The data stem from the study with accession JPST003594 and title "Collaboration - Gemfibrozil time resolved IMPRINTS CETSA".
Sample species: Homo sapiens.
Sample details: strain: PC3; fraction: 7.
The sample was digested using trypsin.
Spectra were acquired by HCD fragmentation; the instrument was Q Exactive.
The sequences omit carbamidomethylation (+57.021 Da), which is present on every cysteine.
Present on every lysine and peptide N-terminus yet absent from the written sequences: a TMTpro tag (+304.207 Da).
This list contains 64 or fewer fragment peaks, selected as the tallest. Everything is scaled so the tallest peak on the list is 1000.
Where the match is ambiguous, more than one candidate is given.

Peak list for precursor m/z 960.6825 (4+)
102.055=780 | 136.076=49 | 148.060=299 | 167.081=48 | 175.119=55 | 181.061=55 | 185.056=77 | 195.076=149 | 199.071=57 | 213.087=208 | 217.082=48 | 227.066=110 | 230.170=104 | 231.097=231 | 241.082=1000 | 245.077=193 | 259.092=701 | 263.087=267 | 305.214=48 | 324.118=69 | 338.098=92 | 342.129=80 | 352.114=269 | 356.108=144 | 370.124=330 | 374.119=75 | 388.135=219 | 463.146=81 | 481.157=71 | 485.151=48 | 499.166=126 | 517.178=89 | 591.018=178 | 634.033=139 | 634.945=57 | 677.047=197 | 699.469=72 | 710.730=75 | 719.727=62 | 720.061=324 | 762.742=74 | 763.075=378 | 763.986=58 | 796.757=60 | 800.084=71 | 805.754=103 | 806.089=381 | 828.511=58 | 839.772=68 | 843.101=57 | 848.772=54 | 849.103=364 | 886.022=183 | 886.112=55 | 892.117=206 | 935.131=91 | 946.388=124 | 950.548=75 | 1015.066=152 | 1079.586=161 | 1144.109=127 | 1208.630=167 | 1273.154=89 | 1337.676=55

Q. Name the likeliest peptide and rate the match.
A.
* KKVEEEDEEEEEEEEEEEEEEDE (confident)

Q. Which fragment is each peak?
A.
ion	m/z
imm. E	102.055
y1	148.060
EE-28 internal	231.097
EE-18 internal	241.082
y2-18	245.077
EE internal	259.092
y2	263.087
intact tag	305.214
EEE-18 internal	370.124
y3-18	374.119
EEE internal	388.135
EEEE internal	517.178
b7(3+)	591.018
b8(3+)	634.033
b3(2+)	634.945
b9(3+)	677.047
b4(2+)	699.469
b10(3+)	720.061
b11(3+)	763.075
b5(2+)	763.986
b12(3+)	806.089
b6(2+)	828.511
b13(3+)	849.103
b7(2+)	886.022
b14(3+)	892.117
b15(3+)	935.131
b8(2+)	950.548
b9(2+)	1015.066
b10(2+)	1079.586
b11(2+)	1144.109
b12(2+)	1208.630
b13(2+)	1273.154
b14(2+)	1337.676

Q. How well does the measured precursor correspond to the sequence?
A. The computed m/z is 960.6850; the error is therefore -2.6 ppm.

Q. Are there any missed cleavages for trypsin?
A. The enzyme failed to cut after K1 and K2, giving a count of 2.